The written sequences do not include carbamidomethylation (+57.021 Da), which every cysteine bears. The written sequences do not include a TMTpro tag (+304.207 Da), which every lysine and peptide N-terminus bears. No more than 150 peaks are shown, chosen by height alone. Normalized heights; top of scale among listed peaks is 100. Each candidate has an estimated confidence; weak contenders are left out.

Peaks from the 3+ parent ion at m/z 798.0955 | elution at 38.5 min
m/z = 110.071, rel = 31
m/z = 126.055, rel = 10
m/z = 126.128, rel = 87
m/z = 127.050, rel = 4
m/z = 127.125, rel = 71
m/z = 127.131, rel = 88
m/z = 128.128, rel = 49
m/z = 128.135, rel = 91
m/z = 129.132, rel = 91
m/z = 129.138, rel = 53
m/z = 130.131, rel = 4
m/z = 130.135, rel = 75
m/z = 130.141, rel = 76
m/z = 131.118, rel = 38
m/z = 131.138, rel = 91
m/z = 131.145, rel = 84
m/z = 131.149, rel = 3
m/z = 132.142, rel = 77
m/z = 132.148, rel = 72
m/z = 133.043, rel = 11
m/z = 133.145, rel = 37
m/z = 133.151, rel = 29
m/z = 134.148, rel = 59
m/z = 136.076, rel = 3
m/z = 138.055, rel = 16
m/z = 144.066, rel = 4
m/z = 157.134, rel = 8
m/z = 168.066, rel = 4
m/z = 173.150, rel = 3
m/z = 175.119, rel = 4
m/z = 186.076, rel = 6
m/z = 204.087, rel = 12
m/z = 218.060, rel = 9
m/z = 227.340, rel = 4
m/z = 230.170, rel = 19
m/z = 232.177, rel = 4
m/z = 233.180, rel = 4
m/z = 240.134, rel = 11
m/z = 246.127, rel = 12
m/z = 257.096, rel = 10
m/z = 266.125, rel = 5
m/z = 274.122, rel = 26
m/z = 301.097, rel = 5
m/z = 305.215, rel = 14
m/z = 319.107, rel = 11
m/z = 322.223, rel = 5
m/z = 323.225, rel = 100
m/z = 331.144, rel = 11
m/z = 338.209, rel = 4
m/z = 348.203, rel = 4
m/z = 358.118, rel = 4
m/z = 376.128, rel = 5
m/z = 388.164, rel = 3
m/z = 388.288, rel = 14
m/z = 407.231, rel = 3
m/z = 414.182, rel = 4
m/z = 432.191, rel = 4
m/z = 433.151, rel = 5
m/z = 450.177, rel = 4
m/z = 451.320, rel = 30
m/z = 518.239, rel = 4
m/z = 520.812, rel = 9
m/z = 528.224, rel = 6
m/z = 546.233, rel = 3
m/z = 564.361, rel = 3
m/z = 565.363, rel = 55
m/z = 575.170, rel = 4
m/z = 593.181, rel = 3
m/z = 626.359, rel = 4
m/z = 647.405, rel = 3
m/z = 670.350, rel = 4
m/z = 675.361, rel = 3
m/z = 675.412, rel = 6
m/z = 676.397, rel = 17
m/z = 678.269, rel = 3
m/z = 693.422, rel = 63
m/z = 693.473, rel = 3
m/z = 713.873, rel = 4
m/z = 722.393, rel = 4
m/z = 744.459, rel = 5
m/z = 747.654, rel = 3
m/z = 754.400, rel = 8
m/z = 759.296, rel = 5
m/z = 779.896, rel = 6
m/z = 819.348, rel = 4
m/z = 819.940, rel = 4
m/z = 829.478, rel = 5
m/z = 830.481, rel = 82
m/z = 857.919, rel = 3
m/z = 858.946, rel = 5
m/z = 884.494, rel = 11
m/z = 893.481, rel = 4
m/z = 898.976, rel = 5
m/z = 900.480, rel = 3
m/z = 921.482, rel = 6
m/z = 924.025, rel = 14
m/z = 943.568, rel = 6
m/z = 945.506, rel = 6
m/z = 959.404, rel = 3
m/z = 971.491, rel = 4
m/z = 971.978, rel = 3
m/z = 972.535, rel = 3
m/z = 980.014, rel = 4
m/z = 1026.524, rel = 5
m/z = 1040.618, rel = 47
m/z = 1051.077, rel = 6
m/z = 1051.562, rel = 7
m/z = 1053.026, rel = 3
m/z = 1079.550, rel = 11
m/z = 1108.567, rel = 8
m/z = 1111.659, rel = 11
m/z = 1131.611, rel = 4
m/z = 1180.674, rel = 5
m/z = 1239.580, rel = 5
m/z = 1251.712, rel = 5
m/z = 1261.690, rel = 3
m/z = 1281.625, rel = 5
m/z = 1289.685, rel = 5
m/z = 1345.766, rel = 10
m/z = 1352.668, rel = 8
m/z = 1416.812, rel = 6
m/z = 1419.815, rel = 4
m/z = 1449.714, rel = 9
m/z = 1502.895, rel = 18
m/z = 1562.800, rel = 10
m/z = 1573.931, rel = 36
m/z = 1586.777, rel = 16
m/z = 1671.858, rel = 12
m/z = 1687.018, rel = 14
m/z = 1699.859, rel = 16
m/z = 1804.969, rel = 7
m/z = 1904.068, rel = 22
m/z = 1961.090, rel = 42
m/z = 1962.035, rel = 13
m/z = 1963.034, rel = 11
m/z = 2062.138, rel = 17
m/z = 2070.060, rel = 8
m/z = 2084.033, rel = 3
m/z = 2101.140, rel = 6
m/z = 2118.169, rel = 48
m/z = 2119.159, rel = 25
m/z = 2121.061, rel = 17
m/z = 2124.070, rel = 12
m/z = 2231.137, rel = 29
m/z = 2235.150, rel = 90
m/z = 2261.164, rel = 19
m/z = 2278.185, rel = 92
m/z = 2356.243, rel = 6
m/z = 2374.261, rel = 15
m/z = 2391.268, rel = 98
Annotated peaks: 451.320 y1 +K; 565.363 y2 +N; 693.422 y3 +Q; 830.481 y4 +H; 943.568 y5 +L; 1040.618 y6 +P; 520.812 y6^2; 1111.659 y7 +A; 1281.625 b10; 1352.668 b11 +A; 1449.714 b12 +P; 1562.800 b13 +L; 1699.859 b14 +H; 971.491 b16^2 +QN; 675.412 y3-18; 676.397 y3-17; 407.231 y4-17^2; 1180.674 y8-18; 1251.712 y9-18; 626.359 y9-18^2; 819.940 y13-18^2; 898.976 y15-18^2; 1671.858 a14; 301.097 internal-CGT-18; 319.107 internal-CGT; 331.144 internal-GCL; 348.203 internal-PLH; 376.128 internal-CGTG; 388.164 internal-GGCL; 432.191 internal-CLAS; 110.071 immonium H; 133.043 immonium C(cam); 305.215 tag ion; 126.128 tag reporter; 127.125 tag reporter; 127.131 tag reporter; 128.128 tag reporter; 128.135 tag reporter; 129.132 tag reporter; 129.138 tag reporter; 130.131 tag reporter; 130.135 tag reporter; 130.141 tag reporter; 131.138 tag reporter; 131.145 tag reporter; 131.149 tag reporter; 132.142 tag reporter; 132.148 tag reporter; 133.145 tag reporter; 133.151 tag reporter; 134.148 tag reporter
Peptide call: ICGTGGCLASAPLHQNK
Assignment confidence: 0.90
Molecular formula: C89[13C]14H172N26[15N]4O30S2 | Calculated monoisotopic mass: 2391.2648 Da | Explained intensity: 57% | Bonds covered: 7 of 16 | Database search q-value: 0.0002 | Organism: Rattus norvegicus | Neutral mass: 2391.265 Da | Order not shown by the fragments: I1-S10

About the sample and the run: The biological source of the sample is Rattus norvegicus. The peptides result from digestion with trypsin. Acquisition was done on Q Exactive HF.